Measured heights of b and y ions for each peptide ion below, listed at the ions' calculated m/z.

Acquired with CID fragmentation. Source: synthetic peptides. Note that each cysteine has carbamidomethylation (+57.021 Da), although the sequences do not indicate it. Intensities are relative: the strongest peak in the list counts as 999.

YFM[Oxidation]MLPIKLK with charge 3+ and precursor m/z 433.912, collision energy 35
#1 147.113  11 <y1>
#2 194.650  1 <y3^2>
#3 251.192  5 <y4^2>
#4 260.197  13 <y2>
#5 299.718  250 <y5^2>
#6 311.139  119 <b2>
#7 356.260  53 <y6^2>
#8 388.292  48 <y3>
#9 421.780  124 <y7^2>
#10 458.174  133 <b3>
#11 495.298  999 <y8^2>
#12 501.376  54 <y4>
#13 520.769  4 <b8^2>
#14 568.832  433 <y9^2>
#15 577.311  18 <b9^2>
#16 589.215  272 <b4>
#17 598.429  601 <y5>
#18 702.299  69 <b5>
#19 711.513  36 <y6>
#20 799.352  7 <b6>
#21 842.553  8 <y7>
#22 912.436  4 <b7>
#23 1040.531  1 <b8>
#24 1136.657  1 <y9>

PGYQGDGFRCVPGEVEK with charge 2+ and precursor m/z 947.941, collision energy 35
#1 276.155  13 <y2>
#2 318.145  26 <b3>
#3 375.224  84 <y3>
#4 446.203  59 <b4>
#5 459.223  4 <y8^2>
#6 503.225  21 <b5>
#7 504.266  16 <y4>
#8 537.274  7 <y9^2>
#9 561.288  36 <y5>
#10 569.740  9 <b10^2>
#11 610.808  12 <y10^2>
#12 618.252  414 <b6>
#13 619.275  111 <b11^2>
#14 639.319  50 <y11^2>
#15 658.341  649 <y6>
#16 667.801  15 <b12^2>
#17 675.273  28 <b7>
#18 696.312  24 <b13^2>
#19 725.343  9 <y13^2>
#20 757.409  45 <y7>
#21 760.833  255 <b14^2>
#22 789.372  58 <y14^2>
#23 810.367  176 <b15^2>
#24 822.342  12 <b8>
#25 870.904  105 <y15^2>
#26 874.888  390 <b16^2>
#27 899.415  95 <y16^2>
#28 917.440  68 <y8>
#29 978.443  67 <b9>
#30 1073.541  49 <y9>
#31 1138.474  64 <b10>
#32 1220.609  82 <y10>
#33 1237.542  999 <b11>
#34 1277.631  696 <y11>
#35 1334.595  28 <b12>
#36 1391.616  30 <b13>
#37 1392.658  55 <y12>
#38 1449.679  75 <y13>
#39 1520.659  192 <b14>
#40 1577.738  14 <y14>
#41 1619.727  94 <b15>
#42 1740.801  1 <y15>
#43 1748.770  33 <b16>
#44 1797.823  1 <y16>

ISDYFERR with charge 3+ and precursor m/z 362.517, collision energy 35
#1 166.114  5 <y2^2>
#2 175.119  3 <y1>
#3 201.123  31 <b2>
#4 230.635  1 <y3^2>
#5 304.169  2 <y4^2>
#6 316.150  3 <b3>
#7 331.220  8 <y2>
#8 385.701  54 <y5^2>
#9 443.214  221 <y6^2>
#10 460.263  1 <y3>
#11 486.730  999 <y7^2>
#12 607.331  1 <y4>
#13 626.282  1 <b5>
#14 755.325  1 <b6>